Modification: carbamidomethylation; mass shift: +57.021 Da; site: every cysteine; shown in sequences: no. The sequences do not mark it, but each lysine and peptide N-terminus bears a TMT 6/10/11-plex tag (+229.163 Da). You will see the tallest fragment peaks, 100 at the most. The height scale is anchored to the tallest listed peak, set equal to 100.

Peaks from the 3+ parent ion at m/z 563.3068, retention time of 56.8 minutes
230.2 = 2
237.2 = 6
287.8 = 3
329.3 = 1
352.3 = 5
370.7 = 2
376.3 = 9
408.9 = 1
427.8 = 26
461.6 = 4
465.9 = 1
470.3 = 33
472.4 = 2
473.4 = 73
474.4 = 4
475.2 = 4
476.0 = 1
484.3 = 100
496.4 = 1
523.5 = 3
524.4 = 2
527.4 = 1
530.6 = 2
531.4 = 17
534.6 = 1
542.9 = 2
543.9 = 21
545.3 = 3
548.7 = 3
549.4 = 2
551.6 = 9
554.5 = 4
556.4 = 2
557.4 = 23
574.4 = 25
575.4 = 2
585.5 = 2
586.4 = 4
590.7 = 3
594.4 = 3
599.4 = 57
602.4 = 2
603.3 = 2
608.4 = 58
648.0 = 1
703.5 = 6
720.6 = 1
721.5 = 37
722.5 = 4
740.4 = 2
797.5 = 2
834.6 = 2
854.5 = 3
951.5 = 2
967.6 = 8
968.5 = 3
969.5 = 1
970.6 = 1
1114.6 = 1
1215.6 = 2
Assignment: EHEDNIFTPK
Reliability: confident
Could also be: none close
PTMs: only the fixed ones; Calculated monoisotopic mass: 1686.8983 Da; Error: +0.2 ppm; Cleavages seen: 7 of 9
Fragment assignments: 237.2 is y2²⁺; 287.8 is y3²⁺; 370.7 is b4²⁺; 376.3 is y1; 427.8 is b5²⁺; 473.4 is y2; 474.4 is y2 13C; 484.3 is b6²⁺; 496.4 is b2; 523.5 is y7-H2O²⁺; 574.4 is y3; 575.4 is y3 13C; 599.4 is b8-H2O²⁺; 608.4 is b8²⁺; 703.5 is y4-H2O; 721.5 is y4; 740.4 is b4; 834.6 is y5; 854.5 is b5; 967.6 is b6; 968.5 is b6 13C; 1114.6 is b7; 1215.6 is b8

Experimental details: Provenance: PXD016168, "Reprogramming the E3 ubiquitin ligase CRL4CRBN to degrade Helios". The origin of the sample is Homo sapiens. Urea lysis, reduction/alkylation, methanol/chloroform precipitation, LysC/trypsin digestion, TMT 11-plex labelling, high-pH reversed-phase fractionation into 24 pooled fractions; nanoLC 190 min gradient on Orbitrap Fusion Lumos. Digestion: trypsin. The instrument in this experiment was Orbitrap Fusion Lumos; ions were fragmented by CID. Expect fragment mass errors of up to 0.5 m/z.